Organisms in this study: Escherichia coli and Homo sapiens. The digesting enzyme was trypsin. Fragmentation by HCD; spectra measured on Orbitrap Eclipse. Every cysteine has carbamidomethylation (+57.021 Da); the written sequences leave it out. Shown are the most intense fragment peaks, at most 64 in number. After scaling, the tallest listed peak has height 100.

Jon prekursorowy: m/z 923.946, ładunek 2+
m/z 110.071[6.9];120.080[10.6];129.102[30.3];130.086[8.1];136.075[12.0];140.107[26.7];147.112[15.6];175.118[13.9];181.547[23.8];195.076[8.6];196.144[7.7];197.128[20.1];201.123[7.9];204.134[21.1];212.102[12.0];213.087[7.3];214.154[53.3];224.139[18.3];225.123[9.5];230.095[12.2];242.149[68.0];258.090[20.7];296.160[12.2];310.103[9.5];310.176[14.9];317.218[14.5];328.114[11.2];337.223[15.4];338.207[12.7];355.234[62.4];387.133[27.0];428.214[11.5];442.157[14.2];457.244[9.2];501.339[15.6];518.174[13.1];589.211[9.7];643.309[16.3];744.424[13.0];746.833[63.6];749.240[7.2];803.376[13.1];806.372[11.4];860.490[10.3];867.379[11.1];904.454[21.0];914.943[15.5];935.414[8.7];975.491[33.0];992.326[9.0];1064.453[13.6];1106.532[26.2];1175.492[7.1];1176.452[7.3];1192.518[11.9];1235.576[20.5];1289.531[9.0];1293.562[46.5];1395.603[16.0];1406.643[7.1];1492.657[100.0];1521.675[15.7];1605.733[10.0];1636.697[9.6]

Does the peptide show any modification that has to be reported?
Yes, propionylation on K12.

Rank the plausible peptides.
QLLPCEMACNEK[Propionyl]LGK, probability 90%

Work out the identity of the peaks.
1492.657 y12, 242.149 b2, 746.833 y12²⁺, 355.234 b3, 214.154 a2, 975.491 y8, 129.102 y1-H2O, 387.133 PCE internal, 1106.532 y9, 204.134 y2, 904.454 y7, 258.090 PC internal, 1235.576 y10, 224.139 b2-H2O, 1395.603 y11, 147.112 y1, 501.339 y4, 914.943 precursor-H2O²⁺, 337.223 b3-H2O, 317.218 y3, 803.376 y13²⁺, 518.174 PCEM internal, 744.424 y6, 338.207 b3-NH3, 230.095 PC-CO internal, 428.214 NEK[Propionyl] internal, 1605.733 y13, 589.211 PCEMA internal, 225.123 b2-NH3, 130.086 y1-NH3, 749.240 PCEMAC internal

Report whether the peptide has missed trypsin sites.
No site was missed.